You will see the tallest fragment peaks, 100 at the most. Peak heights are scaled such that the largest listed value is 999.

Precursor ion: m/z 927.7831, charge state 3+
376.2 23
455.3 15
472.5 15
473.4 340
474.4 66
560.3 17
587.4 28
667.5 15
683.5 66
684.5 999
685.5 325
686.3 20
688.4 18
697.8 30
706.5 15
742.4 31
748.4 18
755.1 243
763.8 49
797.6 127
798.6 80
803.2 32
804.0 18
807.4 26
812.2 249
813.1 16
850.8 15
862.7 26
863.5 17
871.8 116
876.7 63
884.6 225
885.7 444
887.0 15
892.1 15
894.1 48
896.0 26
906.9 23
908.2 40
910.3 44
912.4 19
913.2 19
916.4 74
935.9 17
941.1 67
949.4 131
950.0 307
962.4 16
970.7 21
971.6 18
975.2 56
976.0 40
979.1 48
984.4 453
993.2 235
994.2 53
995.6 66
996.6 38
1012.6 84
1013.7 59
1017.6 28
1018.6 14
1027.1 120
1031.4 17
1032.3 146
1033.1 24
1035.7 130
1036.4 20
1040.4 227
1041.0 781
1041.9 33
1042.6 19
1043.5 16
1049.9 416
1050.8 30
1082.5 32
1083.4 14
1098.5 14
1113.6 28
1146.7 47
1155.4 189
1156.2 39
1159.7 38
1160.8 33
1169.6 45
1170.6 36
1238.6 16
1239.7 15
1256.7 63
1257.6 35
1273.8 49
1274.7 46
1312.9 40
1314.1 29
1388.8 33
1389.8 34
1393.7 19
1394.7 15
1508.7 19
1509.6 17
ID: (+229.16)-GSWTSC(+57.02)SSSSHDNFQSLPNPK(+229.16)
Probability correct: 99%
PTMs: a TMT 6/10/11-plex tag on the N-terminus, carbamidomethylation on C6 and a TMT 6/10/11-plex tag on K21
Explained intensity: 63%
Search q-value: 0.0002
Protein match: Rap guanine nucleotide exchange factor 6 (RAPGEF6, Q8TEU7)
Location: 1363-1383
Taxon: Homo sapiens
Observed mass: 2780.327 Da
Residues the ladder does not order: G1-S5, C6-S7, P20-K21
Ion assignments:
473.4  y2
474.4  y2 isotope
587.4  y3
684.5  y4
685.5  y4 isotope
755.1  b12++
797.6  y5
798.6  y5 isotope
812.2  b13++
884.6  y6
885.7  b14++
894.1  y14++
949.4  b15++
984.4  b16-H2O++ or b16-NH3++
993.2  b16++
1012.6  y7
1013.7  y7 isotope
1017.6  y16++
1040.4  b17-H2O++
1049.9  b17++
1082.5  b8
1083.4  b8 isotope
1155.4  b19++
1159.7  y8
1160.8  y8 isotope
1169.6  b9
1170.6  b9 isotope
1256.7  b10
1257.6  b10 isotope
1273.8  y9
1274.7  y9 isotope
1388.8  y10
1389.8  y10 isotope
1508.7  b12
1509.6  b12 isotope

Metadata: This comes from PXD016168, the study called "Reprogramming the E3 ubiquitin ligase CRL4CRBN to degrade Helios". In terms of species, the sample is from Homo sapiens. Experimental condition: run type: fraction series; strain: Jurkat; material: cells; health: T-cell acute lymphoblastic leukemia cell line; time: 4 hours; tmt channels: vehicle (DMSO) x3, ALV1 1 µM, ALV2 1 µM; fraction: 15. Proteins were subjected to digestion with trypsin. Instrument and fragmentation method: Orbitrap Fusion Lumos, CID. MS2 resolution: low (0.5 m/z tolerance).